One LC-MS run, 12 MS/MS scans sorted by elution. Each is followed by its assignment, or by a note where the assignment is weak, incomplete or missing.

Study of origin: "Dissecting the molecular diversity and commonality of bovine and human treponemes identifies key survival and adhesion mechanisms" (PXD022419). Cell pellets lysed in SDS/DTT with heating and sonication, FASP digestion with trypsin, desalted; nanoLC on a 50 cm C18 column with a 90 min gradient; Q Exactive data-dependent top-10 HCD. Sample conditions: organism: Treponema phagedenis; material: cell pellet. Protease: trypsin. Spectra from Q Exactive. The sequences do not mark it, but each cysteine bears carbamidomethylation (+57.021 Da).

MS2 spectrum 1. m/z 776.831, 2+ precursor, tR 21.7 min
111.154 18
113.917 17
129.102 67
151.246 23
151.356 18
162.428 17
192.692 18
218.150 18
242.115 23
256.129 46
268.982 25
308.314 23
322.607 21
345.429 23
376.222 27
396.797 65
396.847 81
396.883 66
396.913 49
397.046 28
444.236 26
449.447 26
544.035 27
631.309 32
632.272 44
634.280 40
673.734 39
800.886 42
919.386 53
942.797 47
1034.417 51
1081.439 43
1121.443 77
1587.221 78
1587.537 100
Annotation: 1034.417 (y9), 1121.443 (y10 +S), 634.280 (b7), 919.386 (b10 +GNN), 256.129 (b3-H2O)
Best hit: ATTASSDGNNCPAMR, 0.90

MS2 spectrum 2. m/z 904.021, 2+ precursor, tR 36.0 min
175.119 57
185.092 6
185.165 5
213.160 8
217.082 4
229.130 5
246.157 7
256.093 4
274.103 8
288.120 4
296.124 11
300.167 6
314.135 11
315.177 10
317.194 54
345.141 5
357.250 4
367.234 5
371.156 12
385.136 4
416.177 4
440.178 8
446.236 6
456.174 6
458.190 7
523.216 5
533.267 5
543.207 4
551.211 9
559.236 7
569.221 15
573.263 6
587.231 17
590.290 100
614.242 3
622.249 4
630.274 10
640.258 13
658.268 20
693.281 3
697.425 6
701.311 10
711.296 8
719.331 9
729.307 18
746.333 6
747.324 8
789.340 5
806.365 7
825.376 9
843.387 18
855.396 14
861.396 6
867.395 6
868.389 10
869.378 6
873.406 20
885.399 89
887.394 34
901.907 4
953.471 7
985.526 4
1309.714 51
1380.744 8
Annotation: 357.250 (y3 +PIK), 697.425 (y6 +PDK), 985.526 (y9 +SSN), 1309.714 (y12 +PGK[+42.0106]), 1380.744 (y13 +A), 213.160 (b2 +VI), 185.165 (a2)
Best hit: VIITAPGK[+42.0106]SSNPDKPIK, 0.35; none of these, 0.65

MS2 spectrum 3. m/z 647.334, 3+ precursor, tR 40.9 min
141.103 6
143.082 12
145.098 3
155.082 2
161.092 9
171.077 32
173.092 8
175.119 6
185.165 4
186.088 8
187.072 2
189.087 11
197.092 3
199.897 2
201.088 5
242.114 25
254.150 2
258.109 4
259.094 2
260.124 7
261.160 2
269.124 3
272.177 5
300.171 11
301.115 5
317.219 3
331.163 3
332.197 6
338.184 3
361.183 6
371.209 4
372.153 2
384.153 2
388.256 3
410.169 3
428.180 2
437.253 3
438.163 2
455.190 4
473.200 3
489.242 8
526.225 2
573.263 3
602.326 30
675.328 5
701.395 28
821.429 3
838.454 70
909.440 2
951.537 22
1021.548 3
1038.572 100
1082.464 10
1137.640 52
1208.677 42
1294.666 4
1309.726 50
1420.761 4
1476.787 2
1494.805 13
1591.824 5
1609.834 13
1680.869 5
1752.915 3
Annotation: 175.119 (y1 +R), 361.183 (y3 +GE), 489.242 (y4 +Q), 602.326 (y5 +L), 701.395 (y6 +V), 838.454 (y7 +H), 951.537 (y8 +I), 1038.572 (y9 +S), 1137.640 (y10 +V), 1208.677 (y11 +A), 1309.726 (y12 +T), 1494.805 (y14 +GQ), 1609.834 (y15 +D), 1680.869 (y16 +A), 189.087 (b2 +ST), 260.124 (b3 +A), 331.163 (b4 +A), 821.429 (y7-NH3), 1021.548 (y9-NH3), 1420.761 (y13-NH3), 1476.787 (y14-H2O), 1591.824 (y15-H2O), 171.077 (b2-H2O), 242.114 (b3-H2O), 428.180 (b5-H2O), 161.092 (a2), 143.082 (internal AA), 145.098 (internal TA-CO), 155.082 (internal TA-H2O), 173.092 (internal TA), 186.088 (internal GQ), 187.072 (internal AD), 258.109 (internal AAD), 301.115 (internal DGQ), 338.184 (internal SIH), 372.153 (internal ADGQ), 437.253 (internal VSIH)
Best hit: STAADGQTAVSIHVLQGER, 0.99

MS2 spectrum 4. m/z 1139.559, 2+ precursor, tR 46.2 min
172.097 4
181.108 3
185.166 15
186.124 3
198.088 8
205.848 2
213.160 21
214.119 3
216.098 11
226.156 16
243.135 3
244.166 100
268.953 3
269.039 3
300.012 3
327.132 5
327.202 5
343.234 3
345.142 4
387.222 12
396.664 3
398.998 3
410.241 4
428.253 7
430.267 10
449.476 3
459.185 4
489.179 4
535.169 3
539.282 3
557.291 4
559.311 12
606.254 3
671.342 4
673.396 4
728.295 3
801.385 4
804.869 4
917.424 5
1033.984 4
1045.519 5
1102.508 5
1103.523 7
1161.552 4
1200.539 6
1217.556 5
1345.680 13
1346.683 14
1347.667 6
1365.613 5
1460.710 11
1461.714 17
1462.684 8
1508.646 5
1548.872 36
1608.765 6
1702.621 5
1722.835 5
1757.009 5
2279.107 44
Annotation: 244.166 (y2 +PK), 343.234 (y3 +V), 430.267 (y4 +S), 559.311 (y5 +E), 1345.680 (y12), 1460.710 (y13 +N[+0.9840]), 213.160 (b2 +IV), 327.202 (b3 +N), 428.253 (b4 +T), 557.291 (b5 +E), 671.342 (b6 +N), 226.156 (y2-H2O), 917.424 (y16-NH3^2+), 410.241 (b4-H2O), 539.282 (b5-H2O), 801.385 (b7-NH3), 185.166 (a2), 186.124 (internal GK), 198.088 (internal NT-H2O), 214.119 (internal VN), 216.098 (internal NT), 243.135 (internal IE), 327.132 (internal NTE-H2O), 345.142 (internal NTE), 459.185 (internal NTEN), 489.179 (internal DCNV), 1346.683 (y12 isotope), 1461.714 (y13 isotope)
Best hit: IVNTENFN[+0.9840]GKDCNVIESVPK, 0.50; IVNTENFNGKDCN[+0.9840]VIESVPK, 0.45
Too few site-determining ions to place the modification firmly.

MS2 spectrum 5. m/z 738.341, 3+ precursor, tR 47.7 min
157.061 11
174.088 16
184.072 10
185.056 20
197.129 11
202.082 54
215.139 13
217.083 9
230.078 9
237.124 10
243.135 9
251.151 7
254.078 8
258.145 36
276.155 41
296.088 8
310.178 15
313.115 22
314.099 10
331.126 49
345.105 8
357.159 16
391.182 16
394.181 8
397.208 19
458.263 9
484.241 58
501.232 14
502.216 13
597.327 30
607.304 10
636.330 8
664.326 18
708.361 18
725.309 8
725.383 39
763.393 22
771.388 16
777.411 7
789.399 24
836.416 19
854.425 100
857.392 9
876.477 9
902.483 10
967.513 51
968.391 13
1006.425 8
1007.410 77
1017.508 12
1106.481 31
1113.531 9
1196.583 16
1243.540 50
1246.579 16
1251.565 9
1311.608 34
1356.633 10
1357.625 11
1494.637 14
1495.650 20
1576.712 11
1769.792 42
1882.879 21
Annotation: 276.155 (y2 +EK), 391.182 (y3 +N[+0.9840]), 1007.410 (y9), 1106.481 (y10 +V), 1243.540 (y11 +H), 1356.633 (y12 +L), 1769.792 (y16), 1882.879 (y17 +L), 202.082 (b2 +NS), 331.126 (b3 +E), 501.232 (b5 +LG), 857.392 (b8 +PMQ), 258.145 (y2-H2O), 502.216 (y4-NH3), 184.072 (b2-H2O), 185.056 (b2-NH3), 313.115 (b3-H2O), 314.099 (b3-NH3), 1246.579 (b12-NH3), 174.088 (a2), 215.139 (internal EL-CO), 217.083 (internal SE), 243.135 (internal EL), 251.151 (internal LH), 357.159 (internal PMQ), 397.208 (internal ELGP), 607.304 (internal PMQLH), 1357.625 (y12 isotope)
Best hit: NSELGPMQLHVGANMDQN[+0.9840]EK, 0.99

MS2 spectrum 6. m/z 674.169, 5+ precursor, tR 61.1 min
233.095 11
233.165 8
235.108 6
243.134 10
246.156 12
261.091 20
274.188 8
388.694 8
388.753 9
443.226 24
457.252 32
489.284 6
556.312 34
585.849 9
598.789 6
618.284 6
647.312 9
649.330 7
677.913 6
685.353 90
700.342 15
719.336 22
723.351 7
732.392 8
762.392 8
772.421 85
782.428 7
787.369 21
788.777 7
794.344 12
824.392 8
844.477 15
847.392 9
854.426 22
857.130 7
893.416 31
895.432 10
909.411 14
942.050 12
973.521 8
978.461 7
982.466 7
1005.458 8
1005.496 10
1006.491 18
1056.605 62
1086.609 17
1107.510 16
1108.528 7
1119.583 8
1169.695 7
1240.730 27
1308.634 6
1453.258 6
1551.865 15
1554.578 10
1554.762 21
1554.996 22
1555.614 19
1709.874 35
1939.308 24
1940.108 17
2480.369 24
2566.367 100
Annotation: 772.421 (y7), 1056.605 (y10 +GVK), 1169.695 (y11 +I), 1240.730 (y12 +A), 942.050 (y18^2+), 788.777 (y23^3+), 2566.367 (y25 +SD), 443.226 (b5), 556.312 (b6 +I), 685.353 (b7 +E), 243.134 (internal IE)
Best hit: DKGAAIELSDGSTVHSDITILAIGVKPENTLAK selected as M+3, 0.90

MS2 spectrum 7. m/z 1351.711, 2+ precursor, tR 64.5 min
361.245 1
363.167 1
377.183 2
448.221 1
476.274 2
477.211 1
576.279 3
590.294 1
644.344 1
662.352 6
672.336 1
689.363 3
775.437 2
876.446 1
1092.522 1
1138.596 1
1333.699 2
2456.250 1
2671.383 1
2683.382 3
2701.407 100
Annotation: 2456.250 (b22), 2701.407 (precursor)
Best hit: IRVECYGELSPLNQVASISIPEAR selected as M+1, 0.35; none of these, 0.65

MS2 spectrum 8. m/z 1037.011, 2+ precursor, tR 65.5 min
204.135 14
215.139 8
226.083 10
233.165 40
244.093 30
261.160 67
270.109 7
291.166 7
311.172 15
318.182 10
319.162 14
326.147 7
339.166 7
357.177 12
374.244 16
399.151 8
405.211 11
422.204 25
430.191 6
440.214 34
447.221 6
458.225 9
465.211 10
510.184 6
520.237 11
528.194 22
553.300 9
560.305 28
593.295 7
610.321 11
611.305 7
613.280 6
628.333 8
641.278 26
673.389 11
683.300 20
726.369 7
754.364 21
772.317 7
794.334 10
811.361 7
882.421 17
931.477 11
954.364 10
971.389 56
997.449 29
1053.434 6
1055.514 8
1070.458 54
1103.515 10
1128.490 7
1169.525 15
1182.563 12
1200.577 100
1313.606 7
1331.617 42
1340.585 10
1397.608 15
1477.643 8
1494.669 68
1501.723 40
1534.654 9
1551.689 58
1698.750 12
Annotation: 204.135 (y2 +GK), 291.166 (y3 +S), 405.211 (y4 +N), 520.237 (y5 +D), 683.300 (y6 +Y), 811.361 (y7 +Q), 971.389 (y8 +C), 1070.458 (y9 +V), 1169.525 (y10 +V), 1340.585 (y12 +GN), 1397.608 (y13 +G), 1494.669 (y14 +P), 1551.689 (y15 +G), 1698.750 (y16 +F), 261.160 (b2 +IF), 374.244 (b3 +L), 794.334 (y7-NH3), 954.364 (y8-NH3), 1053.434 (y9-NH3), 1477.643 (y14-NH3), 1534.654 (y15-NH3), 233.165 (a2), 318.182 (internal LFG), 326.147 (internal PGGN)
Best hit: IFLFGPGGNVVCQYDNSGK selected as M+1, 0.90

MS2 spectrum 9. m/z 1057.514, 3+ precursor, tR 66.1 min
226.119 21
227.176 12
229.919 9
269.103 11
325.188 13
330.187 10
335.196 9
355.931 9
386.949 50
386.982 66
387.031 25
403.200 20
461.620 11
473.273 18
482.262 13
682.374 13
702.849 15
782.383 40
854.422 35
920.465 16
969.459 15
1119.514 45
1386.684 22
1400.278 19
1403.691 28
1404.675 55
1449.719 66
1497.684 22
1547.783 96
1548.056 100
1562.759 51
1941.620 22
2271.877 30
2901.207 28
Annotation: 335.196 (y3 +STK), 482.262 (y4 +F), 682.374 (y6 +LS), 854.422 (y8 +GD), 969.459 (y9 +D), 1403.691 (y13)
Best hit: ALANFDAFTAAENVQTTPTHVDGDLSFSTK selected as M+2, 0.60; none of these, 0.40

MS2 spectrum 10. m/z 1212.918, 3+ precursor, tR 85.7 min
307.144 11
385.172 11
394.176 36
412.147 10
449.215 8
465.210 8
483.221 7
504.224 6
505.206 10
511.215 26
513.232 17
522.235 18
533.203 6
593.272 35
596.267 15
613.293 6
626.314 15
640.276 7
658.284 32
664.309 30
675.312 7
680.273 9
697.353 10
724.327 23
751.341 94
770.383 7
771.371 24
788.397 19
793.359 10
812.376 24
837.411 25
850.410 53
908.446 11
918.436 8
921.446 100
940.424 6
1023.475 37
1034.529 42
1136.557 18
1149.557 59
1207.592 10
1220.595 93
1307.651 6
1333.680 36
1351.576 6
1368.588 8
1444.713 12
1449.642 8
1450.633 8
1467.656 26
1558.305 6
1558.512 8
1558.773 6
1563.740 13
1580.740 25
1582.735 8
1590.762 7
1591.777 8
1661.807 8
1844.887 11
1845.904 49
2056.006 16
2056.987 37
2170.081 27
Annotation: 307.144 (y2 +CK), 394.176 (y3 +S), 522.235 (y4 +Q), 593.272 (y5 +A), 664.309 (y6 +A), 751.341 (y7 +S), 850.410 (y8 +V), 921.446 (y9 +A), 1034.529 (y10 +I), 1149.557 (y11 +D), 1220.595 (y12 +A), 1333.680 (y13 +L), 1661.807 (y16 +AEQ), 1845.904 (y18 +PS), 2056.987 (y20 +PN), 2170.081 (y21 +I), 675.312 (b7), 788.397 (b8 +I), 1368.588 (b13), 1467.656 (b14 +V), 1580.740 (b15 +I), 504.224 (y4-H2O), 505.206 (y4-NH3), 1444.713 (y14-NH3), 412.147 (b5-NH3), 511.215 (b6-NH3), 658.284 (b7-NH3), 770.383 (b8-H2O), 771.371 (b8-NH3), 918.436 (b9-NH3), 1449.642 (b14-H2O), 1450.633 (b14-NH3), 385.172 (internal PSAE), 513.232 (internal PSAEQ), 596.267 (internal PNPSAE), 626.314 (internal PSAEQL)
Best hit: QGAN[+0.9840]GVFIFSDCAVIPNPSAEQLADIAVSAAQSCK, 0.99

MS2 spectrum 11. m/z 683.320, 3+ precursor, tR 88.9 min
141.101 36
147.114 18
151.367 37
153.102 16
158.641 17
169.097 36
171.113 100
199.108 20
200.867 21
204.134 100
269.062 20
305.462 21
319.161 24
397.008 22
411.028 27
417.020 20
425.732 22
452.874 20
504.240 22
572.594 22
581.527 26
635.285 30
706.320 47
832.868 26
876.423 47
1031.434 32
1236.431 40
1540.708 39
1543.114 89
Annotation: 147.114 (y1 +K), 204.134 (y2 +G), 319.161 (y3 +N[+0.9840]), 504.240 (y5 +NA), 635.285 (y6 +M), 706.320 (y7 +A), 876.423 (y9 +GI), 199.108 (b2 +TP), 171.113 (a2), 141.101 (internal PA-CO), 169.097 (internal PA)
Best hit: TPAICFHVDMGIAMNAN[+0.9840]GK, 0.90

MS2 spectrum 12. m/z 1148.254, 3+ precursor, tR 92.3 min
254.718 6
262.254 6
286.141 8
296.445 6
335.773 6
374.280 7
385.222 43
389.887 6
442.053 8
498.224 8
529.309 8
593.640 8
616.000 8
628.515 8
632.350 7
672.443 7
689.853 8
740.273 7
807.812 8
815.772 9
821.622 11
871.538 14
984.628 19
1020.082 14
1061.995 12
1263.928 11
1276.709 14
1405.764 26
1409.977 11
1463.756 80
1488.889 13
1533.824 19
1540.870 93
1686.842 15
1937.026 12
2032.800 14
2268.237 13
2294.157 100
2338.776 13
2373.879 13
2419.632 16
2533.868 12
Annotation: 672.443 (y6), 871.538 (y8 +QA), 984.628 (y9 +I), 1276.709 (y11 +EY), 1405.764 (y12 +E), 1533.824 (y13 +Q), 1463.756 (y26^2+), 286.141 (b3 +GVE), 498.224 (b5-H2O)
Best hit: GVETEPAFSGSIIDTFEKQEEYIQAASLLLR selected as M+1, 0.90